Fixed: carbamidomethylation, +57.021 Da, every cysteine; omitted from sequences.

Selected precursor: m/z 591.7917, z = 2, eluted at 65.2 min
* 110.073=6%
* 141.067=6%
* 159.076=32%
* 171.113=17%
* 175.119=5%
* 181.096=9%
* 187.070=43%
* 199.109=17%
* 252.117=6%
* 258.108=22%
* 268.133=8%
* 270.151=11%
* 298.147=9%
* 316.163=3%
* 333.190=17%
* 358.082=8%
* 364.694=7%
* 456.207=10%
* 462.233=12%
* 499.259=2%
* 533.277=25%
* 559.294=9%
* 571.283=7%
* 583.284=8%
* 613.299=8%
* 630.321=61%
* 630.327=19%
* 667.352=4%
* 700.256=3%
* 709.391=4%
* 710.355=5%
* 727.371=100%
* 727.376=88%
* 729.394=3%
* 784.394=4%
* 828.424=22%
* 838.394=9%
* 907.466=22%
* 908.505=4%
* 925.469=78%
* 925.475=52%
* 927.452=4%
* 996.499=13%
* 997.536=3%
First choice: DAAPTPPAESAR 99%
Molecular formula: C49H79N15O19 | Explained intensity: 63% | Order not shown by the fragments: D1-A2, S10-A11
Assignments: 159.076 -> a2, 171.113 -> int(PT-28), 175.119 -> y1, 181.096 -> int(PT-18), 187.070 -> b2, 199.109 -> int(PT), 258.108 -> b3, 316.163 -> y3-17, 333.190 -> y3, 456.207 -> b5, 462.233 -> y4, 533.277 -> y5, 583.284 -> p-17(2+), 613.299 -> y6-17, 630.321 -> y6, 710.355 -> y7-17, 727.371 -> y7, 828.424 -> y8, 907.466 -> y9-18, 925.475 -> y9, 996.499 -> y10

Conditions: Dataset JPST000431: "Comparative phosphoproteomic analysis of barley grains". Experimental condition: organism: Hordeum vulgare; material: seed embryo; extract: phosphopeptide enrichment (HAMMOC). Peptides were produced with trypsin as the protease. Instrument | TripleTOF 5600.